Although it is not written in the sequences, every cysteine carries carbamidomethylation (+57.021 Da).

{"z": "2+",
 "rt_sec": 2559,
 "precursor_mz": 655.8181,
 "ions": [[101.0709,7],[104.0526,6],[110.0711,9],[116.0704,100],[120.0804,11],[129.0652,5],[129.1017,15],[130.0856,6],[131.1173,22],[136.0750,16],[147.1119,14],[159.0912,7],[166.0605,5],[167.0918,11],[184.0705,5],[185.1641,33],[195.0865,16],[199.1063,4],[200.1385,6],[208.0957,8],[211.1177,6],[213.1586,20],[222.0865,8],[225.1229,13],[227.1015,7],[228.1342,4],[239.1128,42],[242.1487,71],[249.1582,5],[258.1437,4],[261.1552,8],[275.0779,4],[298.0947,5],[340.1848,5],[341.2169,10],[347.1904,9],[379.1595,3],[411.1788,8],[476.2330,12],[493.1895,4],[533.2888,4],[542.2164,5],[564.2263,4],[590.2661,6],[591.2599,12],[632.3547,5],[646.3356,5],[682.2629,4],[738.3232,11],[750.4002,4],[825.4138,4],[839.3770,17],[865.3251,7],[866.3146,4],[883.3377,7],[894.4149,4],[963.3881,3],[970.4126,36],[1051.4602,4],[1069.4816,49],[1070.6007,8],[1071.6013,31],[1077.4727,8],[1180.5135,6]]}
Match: IQVMTFDEAEK [confident, 99%]
Modified residues: none; Formula: C57H91N13O20S; Calculated mass: 1309.6224 Da; Explained intensity: 40%; Backbone bonds with an ion: 8 of 10; Termini: one end was not made by the enzyme; Order not fixed by the main ion series: I1-Q2, A9-E10
Interpreted peaks: 101.0709 -> imm. Q, 104.0526 -> imm. M, 120.0804 -> imm. F, 129.1017 -> y1-H2O, 130.0856 -> y1-NH3, 147.1119 -> y1, 225.1229 -> b2-NH3, 242.1487 -> b2, 258.1437 -> y2-H2O, 341.2169 -> b3, 347.1904 -> y3, 476.2330 -> y4, 493.1895 -> int TFDE, 590.2661 -> y10-H2O(2+), 591.2599 -> y5, 738.3232 -> y6, 839.3770 -> y7, 970.4126 -> y8, 1069.4816 -> y9, 1180.5135 -> y10-NH3

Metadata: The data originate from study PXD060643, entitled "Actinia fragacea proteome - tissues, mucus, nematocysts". Sample: Actinia fragacea. Protein cleavage by trypsin. MS instrument: Q Exactive HF.